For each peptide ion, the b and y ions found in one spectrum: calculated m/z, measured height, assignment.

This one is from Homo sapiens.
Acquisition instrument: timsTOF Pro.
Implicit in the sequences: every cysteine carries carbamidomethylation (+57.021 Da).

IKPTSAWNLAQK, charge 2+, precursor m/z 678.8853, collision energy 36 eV
346.208   88 y3; 573.336   68 y5;
830.452   92 y7; 1011.562   73 b9;
1018.532   70 y9; 1115.584   100 y10

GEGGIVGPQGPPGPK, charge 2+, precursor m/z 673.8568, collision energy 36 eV
414.198   35 b5; 495.293   58 y5;
513.267   19 b6; 570.288   48 b7;
667.341   39 b8; 777.425   100 y8

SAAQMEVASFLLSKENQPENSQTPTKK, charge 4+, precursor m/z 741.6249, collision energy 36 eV
473.308   41 y4; 565.296   96 y10 2+;
574.356   100 y5; 717.324   67 b7;
814.916   59 y14 2+; 875.393   53 b9;
903.489   77 y8; 1129.585   64 y10

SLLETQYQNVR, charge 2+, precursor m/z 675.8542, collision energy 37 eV
201.123   47 b2; 388.230   18 y3;
443.250   26 b4; 516.289   46 y4;
672.356   49 b6; 679.352   49 y5;
807.411   30 y6; 908.458   74 y7;
1037.501   100 y8; 1150.585   14 y9

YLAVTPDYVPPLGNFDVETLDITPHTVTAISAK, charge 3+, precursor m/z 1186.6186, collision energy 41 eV
447.260   100 b4; 548.308   37 b5;
923.451   32 b8; 1022.519   32 b9;
1024.579   35 y10; 1115.073   52 y21 2+;
1125.626   16 y11; 1268.668   42 y24 2+;
1318.203   62 y25 2+

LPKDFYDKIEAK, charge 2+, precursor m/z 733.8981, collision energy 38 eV
347.193   86 y3; 588.372   81 y5;
601.334   45 b5; 703.398   81 y6;
764.398   100 b6; 866.462   79 y7;
879.425   66 b7; 1013.530   48 y8;
1256.652   66 y10; 1353.705   67 y11

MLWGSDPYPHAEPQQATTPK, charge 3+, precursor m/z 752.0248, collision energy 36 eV
244.166   63 y2; 245.132   75 b2;
431.211   83 b3; 435.738   100 y8 2+;
488.233   54 b4; 575.265   60 b5;
652.833   97 y12 2+; 690.292   39 b6;
782.891   74 y14 2+; 840.405   46 y15 2+;
870.468   38 y8; 883.921   59 y16 2+;
912.432   70 y17 2+; 999.511   84 y9;
1005.471   65 y18 2+; 1005.954   68 b18 2+;
1062.013   53 y19 2+; 1304.659   21 y12

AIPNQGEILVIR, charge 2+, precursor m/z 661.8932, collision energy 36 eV
387.271   51 y3; 500.355   97 y4;
613.440   65 y5; 742.482   82 y6;
799.504   100 y7; 927.562   54 y8;
1041.605   47 y9; 1138.658   44 y10

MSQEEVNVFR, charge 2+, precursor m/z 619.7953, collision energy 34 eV
322.187   76 y2; 421.256   62 y3;
476.181   33 b4; 535.299   56 y4;
605.224   23 b5; 634.367   100 y5;
763.410   74 y6; 892.452   54 y7;
917.403   36 b8; 1020.511   43 y8;
1107.543   76 y9

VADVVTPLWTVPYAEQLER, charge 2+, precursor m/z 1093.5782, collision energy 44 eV
385.208   100 b4; 484.277   39 b5;
545.304   32 y4; 585.324   58 b6;
674.347   36 y5; 682.377   21 b7;
795.461   22 b8; 908.447   14 y7;
981.540   38 b9; 1005.500   47 y8;
1181.656   32 b11; 1205.616   29 y10;
1391.695   9 y11; 1601.832   20 y13

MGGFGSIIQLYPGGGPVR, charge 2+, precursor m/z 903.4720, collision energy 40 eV
393.159   54 b4; 639.357   60 y7;
650.297   77 b7; 763.381   60 b8;
802.421   100 y8; 915.505   53 y9;
1004.523   27 b10; 1043.563   48 y10;
1156.647   48 y11; 1167.587   43 b11;
1269.731   49 y12

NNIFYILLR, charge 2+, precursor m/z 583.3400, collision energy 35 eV
229.093   50 b2; 288.203   36 y2;
342.177   36 b3; 401.287   69 y3;
514.371   82 y4; 677.434   100 y5;
824.503   62 y6; 937.587   61 y7

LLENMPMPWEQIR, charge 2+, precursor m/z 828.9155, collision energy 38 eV
227.175   39 b2; 356.218   53 b3;
470.261   53 b4; 545.304   25 y4;
601.301   73 b5; 698.354   53 b6;
731.383   34 y5; 828.436   56 y6;
959.477   6 y7; 1056.530   100 y8;
1187.570   31 y9; 1301.613   29 y10;
1430.656   26 y11